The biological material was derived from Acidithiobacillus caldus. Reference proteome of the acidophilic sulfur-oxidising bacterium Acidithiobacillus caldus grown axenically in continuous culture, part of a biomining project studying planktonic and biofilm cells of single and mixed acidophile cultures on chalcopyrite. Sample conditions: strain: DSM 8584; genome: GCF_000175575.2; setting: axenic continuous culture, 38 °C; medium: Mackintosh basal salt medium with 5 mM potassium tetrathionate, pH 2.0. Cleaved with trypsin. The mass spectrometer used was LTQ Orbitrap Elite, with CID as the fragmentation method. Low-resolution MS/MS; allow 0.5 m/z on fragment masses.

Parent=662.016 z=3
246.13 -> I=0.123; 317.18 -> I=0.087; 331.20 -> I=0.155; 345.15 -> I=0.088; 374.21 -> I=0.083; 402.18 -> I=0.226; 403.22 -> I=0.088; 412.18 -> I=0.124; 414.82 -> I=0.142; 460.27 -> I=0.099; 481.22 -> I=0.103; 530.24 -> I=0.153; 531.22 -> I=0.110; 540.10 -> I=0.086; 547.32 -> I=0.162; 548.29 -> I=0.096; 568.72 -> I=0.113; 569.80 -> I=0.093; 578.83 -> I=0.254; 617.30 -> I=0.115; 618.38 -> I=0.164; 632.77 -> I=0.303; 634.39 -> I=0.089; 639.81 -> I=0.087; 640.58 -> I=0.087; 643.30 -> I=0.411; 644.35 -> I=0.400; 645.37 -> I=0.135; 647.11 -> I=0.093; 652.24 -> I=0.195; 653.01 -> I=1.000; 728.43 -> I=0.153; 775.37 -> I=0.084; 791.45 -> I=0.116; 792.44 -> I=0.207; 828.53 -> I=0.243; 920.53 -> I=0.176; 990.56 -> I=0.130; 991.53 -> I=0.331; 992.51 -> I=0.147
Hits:
1. TAEQLREEGAAPAQIPFR (60%)
Precursor neutral mass: 1983.026 Da
Ion assignments: 402.18 is y3-NH3 or a4, 412.18 is b4-H2O, 414.82 is b7(2+) or y7(2+), 578.83 is y11(2+) or b11(2+), 618.38 is b12-H2O(2+), 643.30 is y12(2+), 828.53 is y7 or b7